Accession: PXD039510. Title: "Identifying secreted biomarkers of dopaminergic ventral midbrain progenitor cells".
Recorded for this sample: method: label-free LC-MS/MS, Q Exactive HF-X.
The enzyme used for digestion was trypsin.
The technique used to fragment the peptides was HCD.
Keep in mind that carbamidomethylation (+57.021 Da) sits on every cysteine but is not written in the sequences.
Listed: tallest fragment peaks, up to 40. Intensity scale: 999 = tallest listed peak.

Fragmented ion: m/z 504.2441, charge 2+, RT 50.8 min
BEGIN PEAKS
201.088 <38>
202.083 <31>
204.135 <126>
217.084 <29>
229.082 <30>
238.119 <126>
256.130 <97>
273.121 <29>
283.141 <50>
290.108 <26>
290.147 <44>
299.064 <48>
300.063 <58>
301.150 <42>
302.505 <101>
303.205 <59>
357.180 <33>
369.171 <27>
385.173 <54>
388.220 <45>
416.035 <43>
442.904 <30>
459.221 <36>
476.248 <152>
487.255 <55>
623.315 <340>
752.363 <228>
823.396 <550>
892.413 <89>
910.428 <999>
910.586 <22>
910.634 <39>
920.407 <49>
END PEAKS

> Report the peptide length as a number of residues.
The peptide is 9 residues long.

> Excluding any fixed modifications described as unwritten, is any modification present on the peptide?
No modification to report.

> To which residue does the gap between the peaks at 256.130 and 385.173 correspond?
The peaks are 129.043 apart, matching glutamate (E) with residue mass 129.043.

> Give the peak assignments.
290.147: y2
476.248: y4
623.315: y5
752.363: y6
823.396: y7
910.428: y8
256.130: b3
385.173: b4
273.121: y2-NH3
459.221: y4-NH3
892.413: y8-H2O
238.119: b3-H2O
357.180: a4
201.088: int AE

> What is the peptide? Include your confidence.
* PSAEFSVDR: high

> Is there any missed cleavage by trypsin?
None were missed.

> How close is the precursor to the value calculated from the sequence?
By calculation the m/z is 504.2433, which means an error of +1.7 ppm.

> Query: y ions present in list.
y2, y4, y5, y6, y7 and y8.

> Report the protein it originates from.
Spondin-1 (SPON1, Q9HCB6), residues 301 to 309.